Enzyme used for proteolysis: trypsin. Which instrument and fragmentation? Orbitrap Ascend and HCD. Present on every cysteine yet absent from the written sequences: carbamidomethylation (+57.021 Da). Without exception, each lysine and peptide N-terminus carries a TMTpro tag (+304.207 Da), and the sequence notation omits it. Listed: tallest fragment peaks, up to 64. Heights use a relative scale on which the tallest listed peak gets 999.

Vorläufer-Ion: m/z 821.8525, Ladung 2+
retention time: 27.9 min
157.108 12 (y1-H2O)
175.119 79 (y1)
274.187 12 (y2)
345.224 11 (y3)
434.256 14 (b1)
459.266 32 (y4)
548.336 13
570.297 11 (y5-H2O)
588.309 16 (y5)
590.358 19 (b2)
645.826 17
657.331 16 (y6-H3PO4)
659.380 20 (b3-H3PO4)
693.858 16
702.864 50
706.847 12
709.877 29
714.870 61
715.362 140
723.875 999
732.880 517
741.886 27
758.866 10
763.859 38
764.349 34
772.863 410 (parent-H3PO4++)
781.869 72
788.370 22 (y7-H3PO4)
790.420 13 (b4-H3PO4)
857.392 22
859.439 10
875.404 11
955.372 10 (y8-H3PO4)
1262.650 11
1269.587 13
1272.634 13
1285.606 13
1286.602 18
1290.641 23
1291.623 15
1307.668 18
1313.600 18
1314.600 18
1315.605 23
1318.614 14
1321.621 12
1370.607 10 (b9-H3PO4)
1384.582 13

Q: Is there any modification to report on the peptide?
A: Yes. Modification(s): phosphorylation on S3 and phosphorylation on S5.

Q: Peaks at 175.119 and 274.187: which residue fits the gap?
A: The gap equals 99.068 and corresponds to valine (V), which has a residue mass of 99.068.

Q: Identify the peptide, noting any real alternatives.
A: ERS(+79.97)MS(+79.97)ENAVR [99%]

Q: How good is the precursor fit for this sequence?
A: The theoretical m/z is 821.8527, which gives an error of -0.2 ppm.

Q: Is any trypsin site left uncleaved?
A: 1: after R2.

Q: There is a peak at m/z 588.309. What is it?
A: m/z 588.309 is identified as y5, representing the last 5 residues (ENAVR), charge 1+.

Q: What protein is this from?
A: Mitochondrial fission factor (MFF, Q9GZY8), residues 153 to 162.